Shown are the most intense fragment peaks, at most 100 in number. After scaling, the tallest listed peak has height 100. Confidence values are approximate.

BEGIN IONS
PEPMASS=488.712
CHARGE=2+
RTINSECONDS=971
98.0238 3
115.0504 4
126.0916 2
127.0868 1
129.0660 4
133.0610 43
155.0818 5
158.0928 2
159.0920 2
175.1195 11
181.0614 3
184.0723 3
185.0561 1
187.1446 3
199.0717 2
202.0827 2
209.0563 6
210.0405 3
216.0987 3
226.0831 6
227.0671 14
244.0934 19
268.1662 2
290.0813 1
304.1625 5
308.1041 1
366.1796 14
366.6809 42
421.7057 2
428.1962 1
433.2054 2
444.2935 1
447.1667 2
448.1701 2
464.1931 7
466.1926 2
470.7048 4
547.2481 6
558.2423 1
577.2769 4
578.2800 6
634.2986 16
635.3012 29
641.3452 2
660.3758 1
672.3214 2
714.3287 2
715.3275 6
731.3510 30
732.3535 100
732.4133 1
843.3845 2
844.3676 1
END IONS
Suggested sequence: DQWNEER [very high]
Chemical formula: C40H57N13O16; Monoisotopic mass: 975.4046 Da; Explained intensity: 17%; Backbone bonds with an ion: 5 of 6; Protein: Mannan polymerase II complex ANP1 subunit (ANP1, P32629); Residues: 399-405; Taxon: Saccharomyces cerevisiae; Measured neutral mass: 975.409 Da; Residues whose order the peaks leave open: D1-Q2
Peaks accounted for: 158.0928 y1-17, 159.0920 imm W, 175.1195 y1, 216.0987 a2, 226.0831 b2-18, 227.0671 b2-17, 244.0934 b2, 304.1625 y2, 433.2054 y3, 547.2481 y4, 843.3845 y6-18, 844.3676 y6-17

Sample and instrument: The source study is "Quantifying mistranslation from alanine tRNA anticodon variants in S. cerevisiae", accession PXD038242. The sample originates from Saccharomyces cerevisiae. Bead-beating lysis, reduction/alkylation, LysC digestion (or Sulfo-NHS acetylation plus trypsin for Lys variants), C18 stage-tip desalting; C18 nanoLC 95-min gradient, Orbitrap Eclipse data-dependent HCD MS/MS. The sample: material: cells; medium: medium lacking leucine and uracil. Proteins were cut into peptides with trypsin. Tandem mass spectra were obtained on Orbitrap Eclipse by means of HCD fragmentation.